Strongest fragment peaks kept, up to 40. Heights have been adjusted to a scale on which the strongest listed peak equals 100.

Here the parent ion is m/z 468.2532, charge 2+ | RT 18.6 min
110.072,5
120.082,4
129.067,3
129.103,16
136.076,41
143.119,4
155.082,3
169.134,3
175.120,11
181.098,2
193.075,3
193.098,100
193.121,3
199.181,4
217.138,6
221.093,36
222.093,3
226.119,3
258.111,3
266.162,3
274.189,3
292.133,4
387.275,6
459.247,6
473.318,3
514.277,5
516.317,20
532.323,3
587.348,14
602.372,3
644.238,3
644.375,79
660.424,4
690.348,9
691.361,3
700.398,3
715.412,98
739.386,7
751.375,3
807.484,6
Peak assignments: internal-AG 129.067, imm Y 136.076, y1 175.120, a2 193.098, b2 221.093, internal-GAE 258.111, y2 274.189, b3 292.133, y3 387.275, precursor-H2O^2 459.247, y4 516.317, y5 587.348, y6 644.375, y7 715.412
Leading candidate: GYAGAELVR, probability 99%
Modified residues: none | Molecular formula: C41H66N12O13 | Monoisotopic mass: 934.4872 Da | Intensity explained: 79% | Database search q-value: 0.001 | Stretches of unproven order: G1-Y2

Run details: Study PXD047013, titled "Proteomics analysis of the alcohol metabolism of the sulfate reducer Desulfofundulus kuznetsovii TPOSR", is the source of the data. The sample analysed here came from Desulfofundulus sp. TPOSR. Experimental condition: strain: TPOSR (DSM 110707); genome: GCF_011393055.1; material: cells; treatment: lactate (20 mM) as electron donor; time: mid-exponential phase. Peptides were generated by digestion with trypsin. Tandem mass spectra were obtained on Orbitrap Exploris 480 by means of HCD fragmentation.